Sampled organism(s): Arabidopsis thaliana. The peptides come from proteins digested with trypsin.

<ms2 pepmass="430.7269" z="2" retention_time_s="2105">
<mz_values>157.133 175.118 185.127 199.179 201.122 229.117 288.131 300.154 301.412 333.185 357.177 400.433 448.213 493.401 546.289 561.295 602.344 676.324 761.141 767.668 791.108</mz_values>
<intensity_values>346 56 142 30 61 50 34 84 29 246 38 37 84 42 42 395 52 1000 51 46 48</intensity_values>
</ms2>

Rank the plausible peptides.
ALDLDSAR
Probability correct: 99%

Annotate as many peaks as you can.
y1+ = 175.12 | y3+ = 333.19 | y4+ = 448.21 | y5+ = 561.30 | y6+ = 676.32 | b2+ = 185.13 | b3+ = 300.15 | a2+ = 157.13 | internal LD-CO = 201.12 | internal LD = 229.12